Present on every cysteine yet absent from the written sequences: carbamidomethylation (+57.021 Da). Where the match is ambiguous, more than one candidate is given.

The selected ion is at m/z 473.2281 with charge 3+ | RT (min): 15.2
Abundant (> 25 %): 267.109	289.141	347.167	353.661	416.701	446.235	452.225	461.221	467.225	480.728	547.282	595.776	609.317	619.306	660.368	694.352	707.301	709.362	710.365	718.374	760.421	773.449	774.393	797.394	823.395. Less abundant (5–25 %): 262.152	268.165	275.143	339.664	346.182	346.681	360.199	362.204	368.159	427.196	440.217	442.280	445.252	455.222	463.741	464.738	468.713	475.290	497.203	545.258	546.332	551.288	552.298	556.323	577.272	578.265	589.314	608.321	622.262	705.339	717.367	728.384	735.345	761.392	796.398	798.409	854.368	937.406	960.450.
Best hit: QVTEHEFTVDGR [confident]
Modified residues: none
Error: -0.6 ppm
Bonds covered: 7 of 11
Protein match: Polyketide synthase type I (MXAN_3620, Q1D6B6)
Position in protein: 968-979
Interpreted peaks: internal EH = 267.109 | b(5)-H2O++ = 289.141 | y(3) = 347.167 | b(6)-H2O++ = 353.661 | internal TEH = 368.159 | b(7)-H2O++ = 427.196 | b(4)-H2O = 440.217 | y(4) = 446.235 | prec-H2O+++ = 467.225 | y(8)++ = 480.728 | internal TEHE = 497.203 | y(5) = 547.282 | b(5)-H2O = 577.272 | y(10)++ = 595.776 | y(6) = 694.352 | b(6)-NH3 = 707.301 | y(7) = 823.395 | b(7)-NH3 = 854.368 | y(8) = 960.450

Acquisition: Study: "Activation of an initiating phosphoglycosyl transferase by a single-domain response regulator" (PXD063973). This sample is of Myxococcus xanthus DK 1622 origin. Experimental condition: strain: DK1622 background; material: cells. Digested with trypsin. Tandem mass spectra were obtained on Orbitrap Exploris 480 by means of HCD fragmentation.